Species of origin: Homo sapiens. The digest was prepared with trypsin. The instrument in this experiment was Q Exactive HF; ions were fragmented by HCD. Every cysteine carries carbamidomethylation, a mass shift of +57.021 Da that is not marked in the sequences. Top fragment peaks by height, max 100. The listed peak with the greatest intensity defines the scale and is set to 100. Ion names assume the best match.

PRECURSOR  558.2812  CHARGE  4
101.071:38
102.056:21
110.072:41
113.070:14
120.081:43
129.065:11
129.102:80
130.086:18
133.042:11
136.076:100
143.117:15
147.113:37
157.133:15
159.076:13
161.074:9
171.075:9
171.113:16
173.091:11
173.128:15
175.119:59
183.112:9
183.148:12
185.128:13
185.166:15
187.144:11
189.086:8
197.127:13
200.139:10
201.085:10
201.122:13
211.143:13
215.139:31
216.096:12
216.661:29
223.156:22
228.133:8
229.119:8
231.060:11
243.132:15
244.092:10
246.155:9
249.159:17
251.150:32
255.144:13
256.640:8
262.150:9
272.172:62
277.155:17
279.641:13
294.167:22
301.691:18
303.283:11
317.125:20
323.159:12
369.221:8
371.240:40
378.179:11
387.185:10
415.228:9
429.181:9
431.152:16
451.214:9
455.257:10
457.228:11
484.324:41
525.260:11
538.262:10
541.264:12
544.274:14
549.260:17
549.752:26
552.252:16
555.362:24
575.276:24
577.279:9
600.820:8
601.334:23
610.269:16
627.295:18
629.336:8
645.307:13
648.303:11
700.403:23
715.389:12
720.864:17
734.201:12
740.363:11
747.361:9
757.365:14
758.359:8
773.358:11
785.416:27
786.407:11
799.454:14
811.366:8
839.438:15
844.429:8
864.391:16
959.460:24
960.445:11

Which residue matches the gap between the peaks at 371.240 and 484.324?
The residue mass of leucine or isoleucine (L/I) is 113.084, which matches the gap of 113.084.

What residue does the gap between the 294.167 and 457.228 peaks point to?
The gap comes to 163.061. The residue that fits is tyrosine (Y), residue mass 163.063.

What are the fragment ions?
y1 +R 175.119, y2 +P 272.172, y3 +V 371.240, y4 +L 484.324, y5 +A 555.362, y6 +C 715.389, y7 +E 844.429, y8 +D 959.460, y9 2+ +K 544.274, y10 2+ +L 600.820, b2 +RH 294.167, b3 +Y 457.228, b3 2+ 229.119, b4 2+ +T 279.641, b5 +S 645.307, b5 2+ 323.159, b6 +Q 773.358, b6 2+ 387.185, b7 2+ +Q 451.214, b12 2+ 758.359, y2-NH3 255.144, y12-NH3 2+ 720.864, y16-NH3 2+ 960.445, b5-H2O 627.295, b6-H2O 2+ 378.179, immonium Q 101.071, immonium E 102.056, immonium H 110.072, immonium C(cam) 133.042, immonium Y 136.076

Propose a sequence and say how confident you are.
1) RHYTSQQELKDECALVPR - 0.99

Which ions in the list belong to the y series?
y1, y2, y3, y4, y5, y6, y7, y8, y9 and y10.

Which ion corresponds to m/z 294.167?
The ion b2 accounts for m/z 294.167: the first 2 residues (RH), charge 1+.